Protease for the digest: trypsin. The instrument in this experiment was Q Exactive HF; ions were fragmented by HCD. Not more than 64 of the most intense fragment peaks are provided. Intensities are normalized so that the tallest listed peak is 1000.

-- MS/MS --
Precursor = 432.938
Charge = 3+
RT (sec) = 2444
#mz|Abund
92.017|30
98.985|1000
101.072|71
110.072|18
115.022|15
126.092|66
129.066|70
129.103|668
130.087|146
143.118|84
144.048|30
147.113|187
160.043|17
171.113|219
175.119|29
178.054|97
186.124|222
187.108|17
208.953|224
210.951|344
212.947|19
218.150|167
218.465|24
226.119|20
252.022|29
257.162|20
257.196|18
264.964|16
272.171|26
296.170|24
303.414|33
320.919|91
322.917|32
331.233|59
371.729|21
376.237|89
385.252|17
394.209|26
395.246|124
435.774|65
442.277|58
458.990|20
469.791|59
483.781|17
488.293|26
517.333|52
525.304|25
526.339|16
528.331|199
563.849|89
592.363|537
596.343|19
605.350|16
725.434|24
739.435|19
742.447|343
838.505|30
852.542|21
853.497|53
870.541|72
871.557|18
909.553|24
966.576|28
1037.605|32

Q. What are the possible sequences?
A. LGAGKKPQSVLAK
ID confidence: 99%

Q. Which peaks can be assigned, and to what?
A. y1 = 147.11, y2 = 218.15, y3 = 331.23, y5 = 517.33, y7 = 742.45, y7^2 = 371.73, y8 = 870.54, y8^2 = 435.77, y10^2 = 528.33, y11^2 = 563.85, y11^3 = 376.24, y12^2 = 592.36, y12^3 = 395.25, b2 = 171.11, b10 = 966.58, b10^2 = 483.78, y1-H2O = 129.10, y1-NH3 = 130.09, y8-H2O = 852.54, a2 = 143.12, int(AGK) = 257.16, int(PQSVL) = 525.30, int(PQSVLA) = 596.34, Q immonium = 101.07